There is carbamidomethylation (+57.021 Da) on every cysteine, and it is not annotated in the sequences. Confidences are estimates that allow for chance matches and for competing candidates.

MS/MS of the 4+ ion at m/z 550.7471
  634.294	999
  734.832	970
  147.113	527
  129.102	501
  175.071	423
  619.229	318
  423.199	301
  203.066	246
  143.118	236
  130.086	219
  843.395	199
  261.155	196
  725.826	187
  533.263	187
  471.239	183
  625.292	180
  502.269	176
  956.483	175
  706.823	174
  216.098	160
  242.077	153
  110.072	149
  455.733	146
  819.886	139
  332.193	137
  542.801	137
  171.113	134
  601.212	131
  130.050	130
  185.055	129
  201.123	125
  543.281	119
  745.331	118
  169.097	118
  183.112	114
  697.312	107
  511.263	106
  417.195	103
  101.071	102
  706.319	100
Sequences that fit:
#1 N(+0.98)SGSSQGLGGSPGSHSHTTMANK, probable, 90%
Elemental formula: C86H138N30O36S
Intensity explained: 73%
Measured neutral mass: 2198.959 Da
Peak annotations: y_1 at 147.113; y_2 at 261.155; y_3 at 332.193; y_12^2+ at 634.294; y_12^3+ at 423.199; y_14^2+ at 706.319; y_15^2+ at 734.832; y_17^2+ at 819.886; b_2 at 203.066; b_7 at 619.229; y_1-18 at 129.102; y_1-17 at 130.086; y_12-18^2+ at 625.292; y_14-18^2+ at 697.312; y_15-18^2+ at 725.826; b_2-18 at 185.055; b_3-18 at 242.077; a_2 at 175.071; internal GL-28 at 143.118; internal GL at 171.113; internal SQ at 216.098; Imm-Q at 101.071; Imm-H at 110.072

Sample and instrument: The sample comes from Homo sapiens. Sample conditions: material: colorectal tissue, microdissected cells (FFPE); clinical group: adenoma. The digesting enzyme was trypsin. Fragmentation mode: HCD.